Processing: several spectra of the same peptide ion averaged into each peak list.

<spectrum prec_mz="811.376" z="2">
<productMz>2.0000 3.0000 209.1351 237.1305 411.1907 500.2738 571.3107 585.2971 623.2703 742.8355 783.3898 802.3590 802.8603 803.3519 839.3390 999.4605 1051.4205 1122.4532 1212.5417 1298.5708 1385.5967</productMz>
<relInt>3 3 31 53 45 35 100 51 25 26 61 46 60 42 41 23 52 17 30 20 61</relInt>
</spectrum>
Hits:
#1 HVSSPDSEPDAPEVR | confident, 99%
Modifications: none
Monoisotopic mass: 1620.7380 Da
Intensity explained: 90%
Bonds covered: 8 of 14
Stretches of unproven order: P5-D6, S7-E8, P9-D10, P12-R15
Matched peaks: y4 at 500.2738, y5 at 571.3107, y7 at 783.3898, y9 at 999.4605, y12 at 1298.5708, y13 at 1385.5967, y14 2+ at 742.8355, b2 at 237.1305, b4 at 411.1907, b6 at 623.2703, b8 at 839.3390, b10 at 1051.4205, b11 at 1122.4532, a2 at 209.1351, precursor-H2O 2+ at 802.3590, precursor-NH3 2+ at 802.8603, precursor-NH3 2+ iso1 at 803.3519

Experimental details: Origin (species): Zea mays. Fragmentation was carried out by CID.